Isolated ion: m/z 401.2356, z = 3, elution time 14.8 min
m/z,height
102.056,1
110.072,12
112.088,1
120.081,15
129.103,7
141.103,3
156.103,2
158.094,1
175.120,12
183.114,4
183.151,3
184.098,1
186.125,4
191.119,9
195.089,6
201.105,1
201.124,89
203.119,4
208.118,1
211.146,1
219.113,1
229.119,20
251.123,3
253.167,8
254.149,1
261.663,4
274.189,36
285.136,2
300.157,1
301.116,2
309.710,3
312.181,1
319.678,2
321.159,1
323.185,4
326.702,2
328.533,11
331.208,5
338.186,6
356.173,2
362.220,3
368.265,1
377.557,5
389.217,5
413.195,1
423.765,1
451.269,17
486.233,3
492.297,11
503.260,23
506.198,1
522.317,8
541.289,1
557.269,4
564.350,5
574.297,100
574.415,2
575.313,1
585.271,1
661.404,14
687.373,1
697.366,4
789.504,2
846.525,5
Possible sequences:
1) AFHGKPILYR [0.99]
PTMs: none
Formula: C58H88N16O12
Calculated mass: 1200.6768 Da
Error: +6.8 ppm
Cleavages seen: 9 of 9
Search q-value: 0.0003
Protein: Phosphoenolpyruvate synthase (C3Y92_12885, A0A4P6HLI7)
Location: 856-865
Peptide ends: one end was not made by the enzyme
Order taken from the database: none
Interpreted peaks:
451.27 y3
120.08 imm. F
661.40 y5
175.12 y1
110.07 imm. H
328.53 y8³⁺
492.30 y8²⁺
191.12 a2
338.19 y2
846.53 y7
377.56 y9³⁺
564.35 y4
331.21 y5²⁺
323.19 internal HGK
356.17 b3
319.68 b6²⁺
789.50 y6
219.11 b2
541.29 b5
201.11 b2-H2O
423.77 y7²⁺
413.20 b4
112.09 imm. R-NH3
321.16 y2-NH3
158.09 y1-NH3

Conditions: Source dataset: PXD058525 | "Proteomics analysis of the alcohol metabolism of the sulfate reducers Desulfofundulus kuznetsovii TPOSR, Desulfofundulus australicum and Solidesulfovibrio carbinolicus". Conditions of this sample: material: cells; genotype: wild type; treatment: electron donor: methanol; dose: 20 mM; medium: sulfate basal medium with cobalt and vitamin B12; time: mid-exponential phase. Enzyme used for proteolysis: trypsin. Fragment spectra were generated by HCD and measured on Orbitrap Exploris 480.